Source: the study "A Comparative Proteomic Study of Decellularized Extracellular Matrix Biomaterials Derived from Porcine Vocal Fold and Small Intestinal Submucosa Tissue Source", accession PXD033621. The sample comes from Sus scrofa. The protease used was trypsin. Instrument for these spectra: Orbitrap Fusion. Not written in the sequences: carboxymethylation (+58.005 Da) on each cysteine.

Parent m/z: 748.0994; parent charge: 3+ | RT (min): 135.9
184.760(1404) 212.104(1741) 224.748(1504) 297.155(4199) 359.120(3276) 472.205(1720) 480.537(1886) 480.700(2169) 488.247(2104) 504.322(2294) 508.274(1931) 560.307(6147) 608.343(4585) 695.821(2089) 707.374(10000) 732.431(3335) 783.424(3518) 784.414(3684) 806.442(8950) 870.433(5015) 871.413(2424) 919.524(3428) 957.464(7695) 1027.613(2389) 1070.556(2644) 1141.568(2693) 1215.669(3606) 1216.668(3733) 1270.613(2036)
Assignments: y5 = 560.307; y6 +F = 707.374; y7 +V = 806.442; y8 +L = 919.524; y11 +PAQ = 1215.669; y11(2+) = 608.343; b9 = 1027.613; int PAQ = 297.155; y11 M+1 = 1216.668
Potential peptides:
1. LLPNYLVTLPAQLVFPSTQK (confidence 0.90)
Mods: none; Chemical formula: C107H172N24O28; Explained intensity: 46%; Backbone bonds with an ion: 5 of 19; Source protein: Alpha-2-macroglobulin like 1 (A2ML1, A0A4X1TXL2); Residues: 61-80; Order taken from the database: L1-L9, P10-Q12, P16-K20